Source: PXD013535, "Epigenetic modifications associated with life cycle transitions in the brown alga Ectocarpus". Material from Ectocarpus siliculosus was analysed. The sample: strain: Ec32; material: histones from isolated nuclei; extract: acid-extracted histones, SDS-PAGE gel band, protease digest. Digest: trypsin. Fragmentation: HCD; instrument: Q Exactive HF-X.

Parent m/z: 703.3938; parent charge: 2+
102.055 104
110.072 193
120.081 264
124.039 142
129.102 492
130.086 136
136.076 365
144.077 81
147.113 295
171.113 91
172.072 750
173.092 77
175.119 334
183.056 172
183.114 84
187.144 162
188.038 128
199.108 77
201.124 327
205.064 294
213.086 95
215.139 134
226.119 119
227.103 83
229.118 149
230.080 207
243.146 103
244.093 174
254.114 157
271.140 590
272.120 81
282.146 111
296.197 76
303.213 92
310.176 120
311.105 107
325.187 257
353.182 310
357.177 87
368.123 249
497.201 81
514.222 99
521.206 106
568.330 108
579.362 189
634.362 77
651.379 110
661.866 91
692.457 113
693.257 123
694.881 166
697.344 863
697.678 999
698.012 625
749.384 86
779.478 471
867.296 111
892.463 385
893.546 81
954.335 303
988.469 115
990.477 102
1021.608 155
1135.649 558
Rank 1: NGVNELSIYLRK (prob. 0.99)
PTMs: none
Formula: C62H104N18O19
Theoretical neutral mass: 1404.7725 Da
Precursor error: +0.4 ppm
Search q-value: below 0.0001
From protein: 60S ribosomal protein L21 (Esi_0015_0162, D8LFN3)
Protein positions: 22-33
Taxon: Ectocarpus siliculosus
Precursor neutral mass: 1404.773 Da
Residues the ladder does not order: N1-G2, S7-I8
Peak annotations:
102.055 104 imm. E
110.072 193 ?
120.081 264 ?
124.039 142 ?
129.102 492 y1-H2O
130.086 136 y1-NH3
136.076 365 imm. Y
144.077 81 a2
147.113 295 y1
171.113 91 ?
172.072 750 b2
173.092 77 ?
175.119 334 ?
183.056 172 ?
183.114 84 ?
187.144 162 ?
188.038 128 ?
199.108 77 ?
201.124 327 ?
205.064 294 ?
213.086 95 ?
215.139 134 ?
226.119 119 ?
227.103 83 ?
229.118 149 ?
230.080 207 ?
243.146 103 a3
244.093 174 ?
254.114 157 b3-NH3
271.140 590 b3
272.120 81 ?
282.146 111 ?
296.197 76 ?
303.213 92 y2
310.176 120 ?
311.105 107 ?
325.187 257 ?
353.182 310 ?
357.177 87 internal NEL
368.123 249 ?
497.201 81 b5-NH3
514.222 99 b5
521.206 106 ?
568.330 108 y9 2+
579.362 189 y4
634.362 77 ?
651.379 110 ?
661.866 91 ?
692.457 113 ?
693.257 123 ?
694.881 166 precursor-NH3 2+
697.344 863 ?
697.678 999 ?
698.012 625 ?
749.384 86 ?
779.478 471 y6
867.296 111 ?
892.463 385 ?
893.546 81 ?
954.335 303 ?
988.469 115 ?
990.477 102 b9
1021.608 155 y8
1135.649 558 y9